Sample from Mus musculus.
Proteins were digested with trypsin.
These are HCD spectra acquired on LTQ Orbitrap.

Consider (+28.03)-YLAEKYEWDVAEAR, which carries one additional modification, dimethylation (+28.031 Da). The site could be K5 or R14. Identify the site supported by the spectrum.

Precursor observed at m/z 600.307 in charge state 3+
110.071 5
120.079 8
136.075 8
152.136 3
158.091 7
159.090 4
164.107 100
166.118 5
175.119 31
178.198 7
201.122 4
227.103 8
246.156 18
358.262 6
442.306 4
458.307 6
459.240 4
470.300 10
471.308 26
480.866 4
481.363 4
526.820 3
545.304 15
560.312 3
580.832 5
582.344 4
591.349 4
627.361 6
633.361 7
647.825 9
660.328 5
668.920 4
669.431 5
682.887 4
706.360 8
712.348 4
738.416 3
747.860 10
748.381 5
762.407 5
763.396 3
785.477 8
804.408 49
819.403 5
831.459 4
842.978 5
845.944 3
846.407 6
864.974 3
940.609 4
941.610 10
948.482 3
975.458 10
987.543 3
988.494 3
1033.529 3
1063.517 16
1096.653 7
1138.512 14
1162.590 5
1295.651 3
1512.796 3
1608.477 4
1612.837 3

K5, not R14, is consistent with y1+ at 175.119, y2+ at 246.156 and y5+ at 545.304. The position is K5, as in (+28.03)-YLAEK(+28.03)YEWDVAEAR.

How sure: probable, 90%
Peak assignments: immonium Y = 136.08; y1-NH3+ = 158.09; immonium W = 159.09; a1+ = 164.11; y1+ = 175.12; y2+ = 246.16; internal LAEK(+28.03) = 470.30; y5+ = 545.30; y10++ = 647.83; y6+ = 660.33; y11++ = 712.35; y12++ = 747.86; y13++ = 804.41; y7+ = 846.41; y8+ = 975.46; y9+ = 1138.51